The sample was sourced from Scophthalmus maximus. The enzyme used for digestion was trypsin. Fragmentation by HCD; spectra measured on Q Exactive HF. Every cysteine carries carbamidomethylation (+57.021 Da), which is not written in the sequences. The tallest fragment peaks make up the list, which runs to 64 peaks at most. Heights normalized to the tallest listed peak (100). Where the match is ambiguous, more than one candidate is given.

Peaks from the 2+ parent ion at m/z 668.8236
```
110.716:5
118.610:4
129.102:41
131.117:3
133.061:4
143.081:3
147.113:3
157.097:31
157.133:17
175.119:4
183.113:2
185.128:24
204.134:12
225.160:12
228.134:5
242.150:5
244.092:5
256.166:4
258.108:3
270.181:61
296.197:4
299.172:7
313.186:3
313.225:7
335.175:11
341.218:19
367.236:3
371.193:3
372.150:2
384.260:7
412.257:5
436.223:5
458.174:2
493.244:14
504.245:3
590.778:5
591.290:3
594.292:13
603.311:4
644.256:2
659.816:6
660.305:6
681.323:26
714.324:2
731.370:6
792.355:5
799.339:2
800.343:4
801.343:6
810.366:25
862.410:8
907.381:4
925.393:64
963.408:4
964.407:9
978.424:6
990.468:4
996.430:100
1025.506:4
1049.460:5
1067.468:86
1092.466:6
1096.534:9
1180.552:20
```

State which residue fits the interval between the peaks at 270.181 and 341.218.
Difference 71.037, in line with alanine (A) (residue mass 71.037).

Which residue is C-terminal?
Lysine [K].

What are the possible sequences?
GVLAADESTGTMGK
Probability correct: 0.99
Not ruled out: n/a

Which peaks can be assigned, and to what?
129.102 is a2 | 143.081 is int AA | 147.113 is y1 | 157.097 is b2 | 157.133 is int LA-CO | 185.128 is int LA | 204.134 is y2 | 256.166 is int LAA | 258.108 is int AAD | 270.181 is b3 | 313.225 is a4 | 335.175 is y3 | 341.218 is b4 | 371.193 is int LAAD | 384.260 is a5 | 412.257 is b5 | 436.223 is y4 | 493.244 is y5 | 590.778 is y12++ | 594.292 is y6 | 659.816 is precursor-H2O++ | 660.305 is precursor-NH3++ | 681.323 is y7 | 792.355 is y8-H2O | 810.366 is y8 | 907.381 is y9-H2O | 925.393 is y9 | 978.424 is y10-H2O | 996.430 is y10 | 1049.460 is y11-H2O | 1067.468 is y11 | 1180.552 is y12
Likely co-fragmented peptide: ESMQMQVEAER, charge 2, m/z 669.30; its peaks: 175.119 is y1 | 504.245 is y4 | 603.311 is y5 | 731.370 is y6 | 862.410 is y7 | 990.468 is y8